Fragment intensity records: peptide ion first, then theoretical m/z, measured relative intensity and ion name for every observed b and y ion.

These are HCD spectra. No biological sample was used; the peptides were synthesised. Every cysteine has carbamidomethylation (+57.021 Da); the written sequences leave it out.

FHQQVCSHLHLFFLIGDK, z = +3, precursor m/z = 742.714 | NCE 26
147.113 16 y1; 285.135 100 b2; 319.161 20 y3; 413.193 20 b3; 432.245 8 y4;
512.725 8 b8++; 545.308 12 y9++; 569.267 12 b9++; 637.796 20 b10++; 694.338 36 b11++;
793.911 12 y13++; 839.466 16 y7; 841.406 12 b13++; 843.445 20 y14++; 897.948 16 b14++;
907.475 32 y15++; 952.550 16 y8; 954.491 16 b15++; 971.504 92 y16++; 1089.609 16 y9

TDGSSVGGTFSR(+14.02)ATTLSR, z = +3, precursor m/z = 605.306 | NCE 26
217.082 21 b2; 274.103 6 b3; 361.135 5 b4; 448.167 2 b5; 526.796 2 y9++;
547.236 3 b6; 577.330 2 y5; 605.831 16 y11++; 634.341 100 y12++; 683.875 32 y13++;
727.392 49 y14++; 770.908 16 y15++; 799.418 81 y16++; 856.932 14 y17++

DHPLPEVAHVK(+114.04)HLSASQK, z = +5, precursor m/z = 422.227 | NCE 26
147.113 12 y1; 253.093 50 b2; 275.171 2 y2; 280.645 7 b5++; 317.182 2 y6++;
350.146 35 b3; 362.203 5 y3; 371.212 2 y9+++; 385.711 5 y7++; 416.898 16 y10+++;
433.241 8 y4; 440.577 19 y11+++; 463.230 100 b4; 473.600 41 y12+++; 506.780 10 y8++;
516.615 31 y13+++; 520.273 25 y5; 548.965 79 y14+++; 556.315 14 y9++; 560.283 6 b5;
624.844 13 y10++; 633.357 15 y6; 660.363 22 y11++; 689.325 6 b6; 709.897 12 y12++;
770.416 6 y7; 774.418 7 y13++; 1012.553 3 y8

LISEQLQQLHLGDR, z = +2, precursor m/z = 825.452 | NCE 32
175.119 49 y1; 227.175 48 b2; 290.146 5 y2; 314.207 20 b3; 347.167 82 y3;
443.250 8 b4; 460.251 70 y4; 483.759 1 y8++; 540.301 10 y9++; 571.309 25 b5;
597.310 100 y5; 604.331 14 y10++; 668.852 13 y11++; 684.393 10 b6; 710.394 64 y6;
712.368 77 y12++; 768.910 11 y13++; 812.451 5 b7; 838.453 75 y7; 940.510 11 b8;
966.512 100 y8; 1053.594 6 b9; 1079.596 83 y9; 1190.653 28 b10; 1207.654 42 y10;
1303.737 8 b11; 1336.697 16 y11; 1360.758 3 b12; 1423.729 84 y12; 1475.785 5 b13;
1536.813 2 y13

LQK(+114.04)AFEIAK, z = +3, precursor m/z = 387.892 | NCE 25
147.113 47 y1; 166.121 5 y3++; 218.150 72 y2; 242.150 60 b2; 242.648 18 b3++;
278.166 9 b4++; 304.176 16 y5++; 331.234 76 y3; 351.700 2 b5++; 416.222 5 b6++;
460.277 100 y4; 460.764 57 y7++; 472.764 1 b7++; 484.288 12 b3; 508.282 1 b8++;
555.325 18 b4; 607.345 89 y5; 678.382 59 y6; 702.393 5 b5; 831.436 7 b6;
944.520 1 b7